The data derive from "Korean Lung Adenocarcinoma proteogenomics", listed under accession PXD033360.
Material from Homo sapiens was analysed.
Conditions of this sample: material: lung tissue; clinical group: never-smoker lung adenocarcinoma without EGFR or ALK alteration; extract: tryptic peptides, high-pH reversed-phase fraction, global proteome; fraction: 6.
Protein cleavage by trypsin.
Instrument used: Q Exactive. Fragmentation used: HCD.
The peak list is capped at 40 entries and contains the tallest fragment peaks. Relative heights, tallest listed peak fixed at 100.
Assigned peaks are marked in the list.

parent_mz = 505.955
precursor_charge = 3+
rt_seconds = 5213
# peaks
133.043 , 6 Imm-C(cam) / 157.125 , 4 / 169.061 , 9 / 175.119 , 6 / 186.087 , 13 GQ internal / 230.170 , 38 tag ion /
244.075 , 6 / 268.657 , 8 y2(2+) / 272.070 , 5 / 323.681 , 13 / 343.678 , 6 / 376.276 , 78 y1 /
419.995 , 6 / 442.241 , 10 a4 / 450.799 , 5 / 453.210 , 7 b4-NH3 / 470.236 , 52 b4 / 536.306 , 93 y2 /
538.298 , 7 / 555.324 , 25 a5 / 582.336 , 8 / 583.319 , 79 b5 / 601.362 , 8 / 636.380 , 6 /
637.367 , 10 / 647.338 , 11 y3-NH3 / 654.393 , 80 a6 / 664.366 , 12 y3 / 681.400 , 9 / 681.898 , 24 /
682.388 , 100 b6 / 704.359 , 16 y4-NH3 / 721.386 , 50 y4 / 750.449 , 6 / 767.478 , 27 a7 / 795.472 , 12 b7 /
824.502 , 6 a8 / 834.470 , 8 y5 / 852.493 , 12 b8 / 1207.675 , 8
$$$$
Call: RPSEIVIGQC[+57.0215]K[+229.1629]
Reliability: confident, 99%
Modifications: carbamidomethylation on C10 and a TMT 6/10/11-plex tag on K11; Chemical formula: C62[13C]4H115N18[15N]O19S; Monoisotopic mass: 1514.8442 Da; Share of listed intensity explained: 83%; Backbone bonds with an ion: 7 of 10; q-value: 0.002; Protein match: Histidine-rich glycoprotein (HRG, P04196); Residues: 96-106; Observed mass: 1514.843 Da; Residues whose order the peaks leave open: R1-E4